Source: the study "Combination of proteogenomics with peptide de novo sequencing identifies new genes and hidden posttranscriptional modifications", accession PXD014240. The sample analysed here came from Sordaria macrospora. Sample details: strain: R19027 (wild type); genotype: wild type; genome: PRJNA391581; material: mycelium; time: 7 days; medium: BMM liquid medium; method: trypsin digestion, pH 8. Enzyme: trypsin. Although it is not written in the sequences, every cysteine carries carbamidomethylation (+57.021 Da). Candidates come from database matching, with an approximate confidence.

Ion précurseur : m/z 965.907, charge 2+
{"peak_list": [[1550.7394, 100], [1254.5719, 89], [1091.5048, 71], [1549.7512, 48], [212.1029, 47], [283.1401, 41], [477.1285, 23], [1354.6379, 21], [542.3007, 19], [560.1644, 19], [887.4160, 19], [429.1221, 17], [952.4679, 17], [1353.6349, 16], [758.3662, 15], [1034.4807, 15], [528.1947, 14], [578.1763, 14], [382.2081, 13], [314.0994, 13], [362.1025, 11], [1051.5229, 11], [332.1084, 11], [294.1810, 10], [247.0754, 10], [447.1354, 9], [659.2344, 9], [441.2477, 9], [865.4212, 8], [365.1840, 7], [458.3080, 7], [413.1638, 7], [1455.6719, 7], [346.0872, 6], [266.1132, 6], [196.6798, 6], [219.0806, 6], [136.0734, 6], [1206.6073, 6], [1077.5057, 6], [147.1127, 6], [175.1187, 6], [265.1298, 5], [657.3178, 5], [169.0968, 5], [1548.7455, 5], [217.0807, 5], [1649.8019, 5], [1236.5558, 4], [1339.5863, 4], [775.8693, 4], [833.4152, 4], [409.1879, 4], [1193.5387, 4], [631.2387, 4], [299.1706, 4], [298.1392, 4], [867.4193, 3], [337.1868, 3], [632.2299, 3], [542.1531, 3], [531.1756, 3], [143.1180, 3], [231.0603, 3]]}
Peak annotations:
y1 +K 147.11
y2 +F 294.18
y3 +F 441.25
y4 +T 542.30
y5 +D 657.32
y6 +T 758.37
y7 +E 887.42
y8 +F 1034.48
y9 +G 1091.50
y10 +Y 1254.57
y11 +V 1353.63
b2 +MD 247.08
b3 +D 362.10
b4 +D 477.13
b5 +T 578.18
y10-H2O 1236.56
b5-H2O 560.16
b6-H2O 659.23
a2 219.08
internal DT 217.08
internal DD 231.06
internal DDT-H2O 314.10
internal DDT 332.11
internal DDD 346.09
internal DDDT 447.14
immonium Y 136.07
y11 isotope 1354.64
Match: MDDDTVYGFETDTFFK, 0.99
Formula: C87H119N17O31S; Calculated monoisotopic mass: 1929.7979 Da; Intensity explained: 50%; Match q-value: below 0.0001; Protein's organism: Sordaria macrospora; Neutral mass: 1929.799 Da; Order not fixed by the main ion series: M1-D2
Looks chimeric with: NPAVPLFDQDEMDAIVR (2+, m/z 965.47): y1 175.12, b2 212.10, b3 283.14, b4 382.21, y4 458.31, y7 833.42, y13 1548.75